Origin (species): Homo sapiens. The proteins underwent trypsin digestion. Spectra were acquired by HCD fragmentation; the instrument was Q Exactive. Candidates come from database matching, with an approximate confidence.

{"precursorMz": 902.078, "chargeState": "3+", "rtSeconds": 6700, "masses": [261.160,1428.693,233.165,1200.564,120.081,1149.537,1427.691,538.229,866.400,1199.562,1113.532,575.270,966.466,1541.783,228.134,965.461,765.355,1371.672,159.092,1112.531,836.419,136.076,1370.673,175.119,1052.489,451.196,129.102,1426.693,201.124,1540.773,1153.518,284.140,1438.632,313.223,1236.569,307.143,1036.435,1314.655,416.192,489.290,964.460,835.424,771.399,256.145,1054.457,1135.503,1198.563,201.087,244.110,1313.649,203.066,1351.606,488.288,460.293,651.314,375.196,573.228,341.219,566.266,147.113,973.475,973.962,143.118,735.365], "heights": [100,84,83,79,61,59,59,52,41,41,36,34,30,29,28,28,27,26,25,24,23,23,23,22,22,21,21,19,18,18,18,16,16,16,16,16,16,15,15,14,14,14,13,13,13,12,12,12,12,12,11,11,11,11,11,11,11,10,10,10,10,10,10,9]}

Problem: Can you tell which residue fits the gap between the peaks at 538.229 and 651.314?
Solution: That is a gap of 113.085, so it matches leucine or isoleucine (L/I) (residue mass 113.084).

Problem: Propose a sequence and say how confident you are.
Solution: AEGWEEGPPTVLSDSPWTNISGSC(cam)K - confident, 99%

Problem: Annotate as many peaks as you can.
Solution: 129.102: y1-H2O, 147.113: y1, 159.092: immonium W, 201.087: b2, 307.143: y2, 451.196: y4, 538.229: y5, 566.266: y10-H2O(2+), 573.228: b5, 575.270: y10(2+), 651.314: y6, 765.355: y7, 866.400: y8, 964.460: y18-H2O(2+), 973.475: y18(2+), 1036.435: b10-H2O, 1052.489: y9, 1054.457: b10, 1135.503: b11-H2O, 1149.537: y10, 1153.518: b11, 1236.569: y11, 1351.606: y12, 1438.632: y13

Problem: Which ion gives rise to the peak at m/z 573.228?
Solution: That peak, m/z 573.228, is b5: the first 5 residues (AEGWE), charge 1+.

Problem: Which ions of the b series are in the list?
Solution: b2, b5, b10 and b11.